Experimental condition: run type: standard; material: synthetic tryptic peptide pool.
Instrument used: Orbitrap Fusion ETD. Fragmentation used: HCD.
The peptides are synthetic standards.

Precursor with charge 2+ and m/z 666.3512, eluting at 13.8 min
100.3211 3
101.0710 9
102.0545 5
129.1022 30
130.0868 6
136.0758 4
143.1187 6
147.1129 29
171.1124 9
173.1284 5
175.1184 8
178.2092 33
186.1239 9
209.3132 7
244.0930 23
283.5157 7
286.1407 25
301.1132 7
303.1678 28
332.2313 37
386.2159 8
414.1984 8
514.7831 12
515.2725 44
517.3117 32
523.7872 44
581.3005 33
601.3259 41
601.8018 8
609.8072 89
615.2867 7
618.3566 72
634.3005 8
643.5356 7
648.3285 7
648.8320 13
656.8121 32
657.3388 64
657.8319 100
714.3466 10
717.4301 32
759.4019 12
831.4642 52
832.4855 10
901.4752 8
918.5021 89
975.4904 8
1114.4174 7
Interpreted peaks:
147.1129,y1
332.2313,y3
517.3117,y5
618.3566,y6
717.4301,y7
831.4642,y8
918.5021,y9
523.7872,y10++
581.3005,y11++
609.8072,y12++
171.1124,b2
286.1407,b3
414.1984,b4
615.2867,b6
714.3466,b7
129.1022,y1-H2O
130.0868,y1-NH3
601.3259,y6-NH3
901.4752,y9-NH3
514.7831,y10-H2O++
515.2725,y10-NH3++
143.1187,a2
657.3388,precursor-H2O++
657.8319,precursor-NH3++
186.1239,int GK
244.0930,int DQ
301.1132,int GDQ
101.0710,imm. Q
Proposed peptides:
- LGDQSNVTGQGKK, probability 0.99
Elemental formula: C54H94N18O21 | Calculated mass: 1330.6841 Da | Backbone bonds with an ion: 10 of 12 | Observed mass: 1330.688 Da | Termini: one end was not made by the enzyme